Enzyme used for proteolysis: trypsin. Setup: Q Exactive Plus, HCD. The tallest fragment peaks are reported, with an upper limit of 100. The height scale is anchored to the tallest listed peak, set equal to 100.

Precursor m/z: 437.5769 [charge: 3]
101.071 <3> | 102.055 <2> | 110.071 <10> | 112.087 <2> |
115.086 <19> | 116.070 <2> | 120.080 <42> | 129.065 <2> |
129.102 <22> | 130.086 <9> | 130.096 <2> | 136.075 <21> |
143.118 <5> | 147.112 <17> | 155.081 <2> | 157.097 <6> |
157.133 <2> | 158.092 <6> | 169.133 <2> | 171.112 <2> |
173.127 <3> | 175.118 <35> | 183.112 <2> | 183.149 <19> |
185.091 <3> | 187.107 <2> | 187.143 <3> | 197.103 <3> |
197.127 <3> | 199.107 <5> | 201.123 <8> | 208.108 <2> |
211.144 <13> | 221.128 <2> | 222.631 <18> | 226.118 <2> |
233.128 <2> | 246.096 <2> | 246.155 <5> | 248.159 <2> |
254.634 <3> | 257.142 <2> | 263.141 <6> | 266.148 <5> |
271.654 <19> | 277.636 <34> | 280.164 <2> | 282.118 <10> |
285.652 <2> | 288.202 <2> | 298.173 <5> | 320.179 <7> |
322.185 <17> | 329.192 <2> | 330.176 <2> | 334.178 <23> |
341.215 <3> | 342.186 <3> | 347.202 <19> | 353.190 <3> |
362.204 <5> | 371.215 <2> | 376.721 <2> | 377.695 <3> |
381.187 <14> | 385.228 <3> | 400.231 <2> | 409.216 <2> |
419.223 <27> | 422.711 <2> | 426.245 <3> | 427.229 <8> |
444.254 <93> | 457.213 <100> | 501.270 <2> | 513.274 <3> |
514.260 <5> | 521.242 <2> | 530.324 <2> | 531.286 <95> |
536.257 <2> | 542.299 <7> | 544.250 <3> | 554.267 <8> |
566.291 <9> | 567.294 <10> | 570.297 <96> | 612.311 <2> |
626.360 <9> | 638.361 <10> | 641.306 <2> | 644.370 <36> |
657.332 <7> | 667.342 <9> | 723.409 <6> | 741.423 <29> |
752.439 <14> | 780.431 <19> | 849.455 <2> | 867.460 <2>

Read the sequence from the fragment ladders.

The precursor has m/z 437.5769 and charge 3+, which gives a neutral mass of 1309.709 Da.

y-ion series, C-terminus onward, starting at 19.018 (water plus a proton):
y1 175.118: +156.100 = R
y2 246.155: +71.037 = A
y3 347.202: +101.047 = T
y4 444.254: +97.052 = P
y5 531.286: +87.032 = S
y6 644.370: +113.084 = L/I
y7 741.423: +97.053 = P
From the last y ion to the whole peptide (MH+): 569.29 = a stretch that the mass alone does not identify

b ladder, read from the N-terminal end, beginning with a proton (1.007):
b(n) 342.186: +341.179 = a stretch that the mass alone does not identify
b(n) 457.213: +115.027 = D
b(n) 570.297: +113.084 = L/I
b(n) 667.342: +97.045 = P
b(n) 780.431: +113.089 = L/I
b(n) 867.460: +87.029 = S

Combined: [341.179 Da]DLPLSPTAR. These steps give only the mass of each gap. L = Leu or Ile.

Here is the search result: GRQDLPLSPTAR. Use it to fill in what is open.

GRQ weighs 341.181, for the gap of 341.179.
Calculated mass 1309.710 Da; observed 1309.709 Da.

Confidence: 99%
Peak annotations: 101.071 = imm Q, 112.087 = imm R-NH3, 157.097 = internal SP-CO, 158.092 = y1-NH3, 171.112 = internal PT-CO, 173.127 = internal LS-CO, 175.118 = y1, 183.112 = internal LS-H2O, 183.149 = internal LP-CO, 185.091 = internal SP, 197.103 = b2-NH3, 199.107 = internal PT, 201.123 = internal LS, 211.144 = internal LP, 222.631 = y4^2, 246.155 = y2, 257.142 = y5-H2O^2, 266.148 = y5^2, 280.164 = internal PLS-H2O, 285.652 = b5^2, 298.173 = internal PLS, 329.192 = y3-H2O, 330.176 = y3-NH3, 334.178 = b6^2, 342.186 = b3, 347.202 = y3, 371.215 = y7^2, 426.245 = y4-H2O, 427.229 = y4-NH3, 444.254 = y4, 457.213 = b4, 513.274 = y5-H2O, 514.260 = y5-NH3, 531.286 = y5, 542.299 = a5, 570.297 = b5, 626.360 = y6-H2O, 644.370 = y6, 667.342 = b6, 723.409 = y7-H2O, 741.423 = y7, 752.439 = a7, 780.431 = b7, 849.455 = b8-H2O, 867.460 = b8